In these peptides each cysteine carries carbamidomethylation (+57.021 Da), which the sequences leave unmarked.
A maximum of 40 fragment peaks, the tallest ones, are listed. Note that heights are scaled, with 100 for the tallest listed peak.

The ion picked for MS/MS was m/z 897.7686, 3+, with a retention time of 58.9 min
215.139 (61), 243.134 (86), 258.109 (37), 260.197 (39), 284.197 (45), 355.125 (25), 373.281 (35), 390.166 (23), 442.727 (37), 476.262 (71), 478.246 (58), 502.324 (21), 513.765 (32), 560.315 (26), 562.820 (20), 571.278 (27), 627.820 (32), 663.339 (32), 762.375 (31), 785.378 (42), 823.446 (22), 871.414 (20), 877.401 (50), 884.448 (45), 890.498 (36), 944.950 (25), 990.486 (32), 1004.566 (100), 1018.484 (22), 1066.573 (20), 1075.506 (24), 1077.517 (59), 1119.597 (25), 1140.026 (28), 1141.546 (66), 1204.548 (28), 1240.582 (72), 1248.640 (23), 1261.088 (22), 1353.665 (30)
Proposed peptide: GILEENFFDM(diox)SKEDPYELELLK
Conf.: 0.85
Other contenders: none in contention
Formula: C121H183N25O42S
Calculated mass: 2690.2673 Da
Mass error: +6.2 ppm
Cleavages seen: 13 of 21
Protein match: Pyrophosphate--fructose 6-phosphate 1-phosphotransferase (pfp, A3DCA6)
Precursor neutral mass: 2690.284 Da
Order not shown by the fragments: G1-I2, D9-K12, P15-L18, L21-K22
Marked peaks:
260.197 → y2 +LK
373.281 → y3 +L
502.324 → y4 +E
1004.566 → y8
1119.597 → y9 +D
1248.640 → y10 +E
871.414 → y14++
944.950 → y15++ +F
1018.484 → y16++ +F
1075.506 → y17++ +N
1140.026 → y18++ +E
1204.548 → y19++ +E
1261.088 → y20++ +L
284.197 → b3 +GIL
785.378 → b7-H2O
390.166 → int(PYE)

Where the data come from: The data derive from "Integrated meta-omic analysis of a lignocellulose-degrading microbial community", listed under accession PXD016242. Recorded for this sample: organism: SEM1b microbial consortium (Ruminiclostridium thermocellum, Coprothermobacter proteolyticus, Methanothermobacter thermautotrophicus and others); material: cells from culture; medium: spruce cellulose medium; time: 23 h. The digestion used trypsin. Spectra were acquired by HCD fragmentation; the instrument was Q Exactive.